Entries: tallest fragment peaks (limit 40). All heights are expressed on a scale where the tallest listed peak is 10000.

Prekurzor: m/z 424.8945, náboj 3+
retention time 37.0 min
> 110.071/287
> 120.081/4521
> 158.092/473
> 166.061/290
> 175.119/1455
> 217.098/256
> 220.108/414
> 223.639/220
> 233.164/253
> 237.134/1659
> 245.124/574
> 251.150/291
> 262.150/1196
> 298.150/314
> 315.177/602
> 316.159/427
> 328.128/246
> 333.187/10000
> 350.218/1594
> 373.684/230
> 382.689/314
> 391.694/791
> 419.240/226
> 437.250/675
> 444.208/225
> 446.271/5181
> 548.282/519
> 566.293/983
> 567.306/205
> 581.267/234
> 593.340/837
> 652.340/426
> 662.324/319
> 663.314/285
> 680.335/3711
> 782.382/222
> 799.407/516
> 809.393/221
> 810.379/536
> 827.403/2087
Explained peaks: 175.119 [y1 +R]; 262.150 [y2 +S]; 333.187 [y3 +A]; 446.271 [y4 +L]; 223.639 [y4(2+)]; 593.340 [y5 +F]; 237.134 [b2 +VH]; 350.218 [b3 +L]; 437.250 [b4 +S]; 566.293 [b5 +E]; 680.335 [b6 +N]; 827.403 [b7 +F]; 158.092 [y1-17]; 245.124 [y2-17]; 315.177 [y3-18]; 316.159 [y3-17]; 419.240 [b4-18]; 548.282 [b5-18]; 662.324 [b6-18]; 663.314 [b6-17]; 809.393 [b7-18]; 810.379 [b7-17]; 652.340 [a6]; 799.407 [a7]; 251.150 [int HL]; 444.208 [int LSEN]; 110.071 [immonium H]; 120.081 [immonium F]
Sequence: VHLSENFLASR (confidence 0.99)
Calculated mass: 1271.6622 Da; Error: -0.4 ppm; Explained intensity: 91%; Backbone bonds with an ion: 9 of 10; Protein's organism: Homo sapiens; Measured neutral mass: 1271.662 Da

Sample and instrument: Species: Homo sapiens. Protease: trypsin. Fragmented using HCD.